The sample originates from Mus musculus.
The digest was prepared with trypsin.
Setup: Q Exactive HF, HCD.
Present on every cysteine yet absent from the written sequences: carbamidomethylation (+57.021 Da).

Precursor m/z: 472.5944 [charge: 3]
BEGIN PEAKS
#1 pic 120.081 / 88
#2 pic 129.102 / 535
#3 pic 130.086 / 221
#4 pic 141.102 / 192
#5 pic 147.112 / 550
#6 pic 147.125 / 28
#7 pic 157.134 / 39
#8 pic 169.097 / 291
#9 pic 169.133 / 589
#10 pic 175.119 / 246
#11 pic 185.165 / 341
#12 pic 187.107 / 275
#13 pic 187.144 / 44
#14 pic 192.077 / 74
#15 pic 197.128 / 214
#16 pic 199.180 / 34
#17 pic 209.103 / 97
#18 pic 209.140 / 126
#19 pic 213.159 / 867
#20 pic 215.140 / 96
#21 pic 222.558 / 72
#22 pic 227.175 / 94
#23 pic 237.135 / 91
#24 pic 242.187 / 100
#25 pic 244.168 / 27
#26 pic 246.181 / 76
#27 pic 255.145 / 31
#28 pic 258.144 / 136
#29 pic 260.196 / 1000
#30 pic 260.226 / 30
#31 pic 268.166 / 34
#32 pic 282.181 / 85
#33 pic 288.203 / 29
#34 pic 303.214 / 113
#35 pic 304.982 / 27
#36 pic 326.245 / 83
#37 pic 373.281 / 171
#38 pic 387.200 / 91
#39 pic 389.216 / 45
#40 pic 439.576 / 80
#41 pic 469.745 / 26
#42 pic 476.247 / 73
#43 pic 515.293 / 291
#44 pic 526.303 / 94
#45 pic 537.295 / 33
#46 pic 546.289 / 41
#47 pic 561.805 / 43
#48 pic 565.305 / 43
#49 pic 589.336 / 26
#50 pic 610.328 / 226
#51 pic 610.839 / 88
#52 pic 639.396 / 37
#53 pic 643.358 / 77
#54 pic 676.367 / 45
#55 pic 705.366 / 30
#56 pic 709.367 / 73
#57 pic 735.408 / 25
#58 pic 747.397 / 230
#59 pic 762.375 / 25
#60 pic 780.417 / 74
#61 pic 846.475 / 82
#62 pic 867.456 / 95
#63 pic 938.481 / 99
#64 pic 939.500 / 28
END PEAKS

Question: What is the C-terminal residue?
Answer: Lysine, symbol K.

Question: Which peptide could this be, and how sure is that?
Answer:
  VPPALASHQPDRK | 0.99

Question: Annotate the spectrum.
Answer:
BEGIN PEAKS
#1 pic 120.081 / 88 ?
#2 pic 129.102 / 535 y1-H2O
#3 pic 130.086 / 221 y1-NH3
#4 pic 141.102 / 192 ?
#5 pic 147.112 / 550 y1
#6 pic 147.125 / 28 ?
#7 pic 157.134 / 39 ?
#8 pic 169.097 / 291 ?
#9 pic 169.133 / 589 a2
#10 pic 175.119 / 246 ?
#11 pic 185.165 / 341 ?
#12 pic 187.107 / 275 ?
#13 pic 187.144 / 44 ?
#14 pic 192.077 / 74 ?
#15 pic 197.128 / 214 b2
#16 pic 199.180 / 34 ?
#17 pic 209.103 / 97 ?
#18 pic 209.140 / 126 ?
#19 pic 213.159 / 867 ?
#20 pic 215.140 / 96 ?
#21 pic 222.558 / 72 ?
#22 pic 227.175 / 94 ?
#23 pic 237.135 / 91 ?
#24 pic 242.187 / 100 ?
#25 pic 244.168 / 27 ?
#26 pic 246.181 / 76 ?
#27 pic 255.145 / 31 ?
#28 pic 258.144 / 136 ?
#29 pic 260.196 / 1000 ?
#30 pic 260.226 / 30 ?
#31 pic 268.166 / 34 ?
#32 pic 282.181 / 85 PAL internal
#33 pic 288.203 / 29 ?
#34 pic 303.214 / 113 y2
#35 pic 304.982 / 27 ?
#36 pic 326.245 / 83 ?
#37 pic 373.281 / 171 ?
#38 pic 387.200 / 91 ?
#39 pic 389.216 / 45 ?
#40 pic 439.576 / 80 y12+++
#41 pic 469.745 / 26 y8++
#42 pic 476.247 / 73 ?
#43 pic 515.293 / 291 y4
#44 pic 526.303 / 94 ?
#45 pic 537.295 / 33 ?
#46 pic 546.289 / 41 ?
#47 pic 561.805 / 43 y10++
#48 pic 565.305 / 43 ?
#49 pic 589.336 / 26 ?
#50 pic 610.328 / 226 y11++
#51 pic 610.839 / 88 ?
#52 pic 639.396 / 37 ?
#53 pic 643.358 / 77 y5
#54 pic 676.367 / 45 ?
#55 pic 705.366 / 30 ?
#56 pic 709.367 / 73 ?
#57 pic 735.408 / 25 ?
#58 pic 747.397 / 230 ?
#59 pic 762.375 / 25 ?
#60 pic 780.417 / 74 y6
#61 pic 846.475 / 82 ?
#62 pic 867.456 / 95 y7
#63 pic 938.481 / 99 y8
#64 pic 939.500 / 28 ?
END PEAKS